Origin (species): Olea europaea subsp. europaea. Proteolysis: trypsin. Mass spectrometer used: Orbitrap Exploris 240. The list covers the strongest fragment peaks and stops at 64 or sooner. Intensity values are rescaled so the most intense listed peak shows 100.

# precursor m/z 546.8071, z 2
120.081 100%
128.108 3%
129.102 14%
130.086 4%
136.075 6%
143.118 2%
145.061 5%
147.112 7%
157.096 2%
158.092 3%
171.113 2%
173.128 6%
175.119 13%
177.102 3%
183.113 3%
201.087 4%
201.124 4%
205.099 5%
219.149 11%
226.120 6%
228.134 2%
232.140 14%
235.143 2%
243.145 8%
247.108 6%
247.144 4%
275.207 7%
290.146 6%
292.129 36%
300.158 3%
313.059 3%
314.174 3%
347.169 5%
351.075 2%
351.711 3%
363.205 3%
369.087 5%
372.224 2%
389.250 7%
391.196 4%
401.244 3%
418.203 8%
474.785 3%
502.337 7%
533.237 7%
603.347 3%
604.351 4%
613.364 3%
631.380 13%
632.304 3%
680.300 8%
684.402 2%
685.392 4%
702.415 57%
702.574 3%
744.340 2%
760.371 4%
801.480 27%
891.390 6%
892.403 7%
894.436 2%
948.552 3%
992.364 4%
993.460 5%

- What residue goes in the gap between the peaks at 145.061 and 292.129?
  The gap is 147.068, which matches phenylalanine (F), residue mass 147.068.

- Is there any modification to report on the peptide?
  None to report.

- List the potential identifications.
  1) SGFVAELNKK (0.99)

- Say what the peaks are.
  120.081: imm F; 702.415: y6; 292.129: b3; 801.480: y7; 129.102: y1-H2O; 631.380: y5; 219.149: internal-FV-CO; 243.145: internal-NK; 502.337: y4; 389.250: y3; 275.207: y2; 147.112: y1; 145.061: b2; 205.099: internal-GF; 391.196: b4; 130.086: y1-NH3; 685.392: y6-NH3; 201.087: internal-AE; 247.144: internal-FV; 300.158: internal-VAE; 401.244: y7 2+; 613.364: y5-H2O; 177.102: internal-GF-CO; 474.785: y8 2+; 948.552: y8; 363.205: a4; 351.711: y6 2+; 372.224: y3-NH3; 228.134: internal-LN; 684.402: y6-H2O; 143.118: internal-VA-CO; 171.113: internal-VA

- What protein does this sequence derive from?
  Plant basic secretory protein (BSP) family protein (OLEA9_A104106, A0A8S0S2Z2), residues 269 to 278; number of other genes with the same peptide: 3.

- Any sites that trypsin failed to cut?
  The count is 1, after K9.